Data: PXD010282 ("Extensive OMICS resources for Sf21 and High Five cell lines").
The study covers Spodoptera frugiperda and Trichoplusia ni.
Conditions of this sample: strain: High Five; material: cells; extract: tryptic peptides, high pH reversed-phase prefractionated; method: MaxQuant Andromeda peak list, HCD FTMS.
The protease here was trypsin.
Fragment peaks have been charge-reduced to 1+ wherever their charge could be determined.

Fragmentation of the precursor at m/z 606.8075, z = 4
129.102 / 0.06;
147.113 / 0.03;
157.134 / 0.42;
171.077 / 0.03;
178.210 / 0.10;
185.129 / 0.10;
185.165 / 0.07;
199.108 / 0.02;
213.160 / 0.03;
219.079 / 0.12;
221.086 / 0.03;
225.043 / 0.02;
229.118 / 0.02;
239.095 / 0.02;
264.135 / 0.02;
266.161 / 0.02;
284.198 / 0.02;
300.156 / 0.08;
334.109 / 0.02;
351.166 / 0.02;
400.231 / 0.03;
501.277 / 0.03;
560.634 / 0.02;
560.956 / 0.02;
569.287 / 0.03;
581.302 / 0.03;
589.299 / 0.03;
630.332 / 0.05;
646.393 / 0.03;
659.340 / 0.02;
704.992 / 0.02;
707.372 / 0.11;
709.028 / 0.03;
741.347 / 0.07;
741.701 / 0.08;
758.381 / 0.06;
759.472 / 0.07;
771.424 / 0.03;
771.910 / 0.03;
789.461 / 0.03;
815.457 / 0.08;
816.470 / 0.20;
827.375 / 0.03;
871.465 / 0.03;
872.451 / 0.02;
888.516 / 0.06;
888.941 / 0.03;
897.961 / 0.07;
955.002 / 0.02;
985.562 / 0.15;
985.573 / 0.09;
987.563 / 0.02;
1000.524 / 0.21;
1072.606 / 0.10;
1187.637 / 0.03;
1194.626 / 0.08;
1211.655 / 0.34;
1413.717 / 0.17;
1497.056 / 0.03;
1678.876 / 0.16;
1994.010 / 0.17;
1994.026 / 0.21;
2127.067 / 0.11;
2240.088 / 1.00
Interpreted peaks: 129.10 -> y_1-H2O, 147.11 -> y_1, 157.13 -> a_2, 185.13 -> b_2, 219.08 -> int(MS), 229.12 -> int(ID), 266.16 -> int(HK), 300.16 -> b_3, 334.11 -> int(DMS), 646.39 -> y_5, 707.37 -> y_12^2, 709.03 -> y_18^3, 759.47 -> y_6, 771.42 -> y_13^2, 888.52 -> y_7, 888.94 -> y_15-NH3^2, 985.57 -> y_8, 1072.61 -> y_9, 1187.64 -> y_10, 1413.72 -> y_12, 1678.88 -> y_14, 1994.03 -> y_17, 2240.09 -> y_19
Best match: AIDMSIDHKPEDSPELERITK
Posterior probability: 99%
Next best: -
PTMs: none
Monoisotopic mass: 2423.2002 Da
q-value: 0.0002
Protein: protein-serine/threonine phosphatase (LOC113505975, A0A7E5WWV2)
Protein positions: 485-505
Taxon: Trichoplusia ni
Measured neutral mass: 2423.201 Da